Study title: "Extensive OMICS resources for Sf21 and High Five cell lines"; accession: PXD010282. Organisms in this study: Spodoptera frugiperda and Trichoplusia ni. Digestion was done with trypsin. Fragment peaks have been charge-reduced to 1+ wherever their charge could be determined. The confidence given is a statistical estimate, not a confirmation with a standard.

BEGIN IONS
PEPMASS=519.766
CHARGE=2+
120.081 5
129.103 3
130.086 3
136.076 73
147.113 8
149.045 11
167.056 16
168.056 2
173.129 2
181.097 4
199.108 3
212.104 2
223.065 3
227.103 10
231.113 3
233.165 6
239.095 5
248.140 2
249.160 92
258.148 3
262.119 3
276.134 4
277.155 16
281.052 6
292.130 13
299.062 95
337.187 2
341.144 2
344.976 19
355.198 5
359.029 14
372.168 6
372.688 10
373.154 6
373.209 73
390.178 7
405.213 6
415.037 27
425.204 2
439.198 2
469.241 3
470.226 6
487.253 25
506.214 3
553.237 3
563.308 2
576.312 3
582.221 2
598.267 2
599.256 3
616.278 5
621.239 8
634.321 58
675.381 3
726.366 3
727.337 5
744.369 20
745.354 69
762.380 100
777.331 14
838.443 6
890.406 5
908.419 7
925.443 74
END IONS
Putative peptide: LYQFNPEK
ID confidence: confident
Theoretical neutral mass: 1037.5182 Da; Share of listed intensity explained: 64%; Cleavages seen: 6 of 7; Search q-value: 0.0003
Assigned peaks: 120.08 [immonium F]; 129.10 [y(1)-H2O]; 130.09 [y(1)-NH3]; 136.08 [immonium Y]; 147.11 [y(1)]; 199.11 [int PE-CO]; 212.10 [int NP]; 227.10 [int PE]; 248.14 [int QF-CO]; 249.16 [a(2)]; 258.15 [y(2)-H2O]; 262.12 [int FN]; 276.13 [int QF]; 277.16 [b(2)]; 292.13 [int YQ]; 341.14 [int NPE]; 355.20 [y(3)-H2O]; 372.69 [y(6)-H2O++]; 373.21 [y(3)]; 390.18 [int QFN]; 405.21 [b(3)]; 439.20 [int YQF]; 469.24 [y(4)-H2O]; 470.23 [y(4)-NH3]; 487.25 [y(4)]; 634.32 [y(5)]; 744.37 [y(6)-H2O]; 762.38 [y(6)]; 908.42 [y(7)-NH3]; 925.44 [y(7)]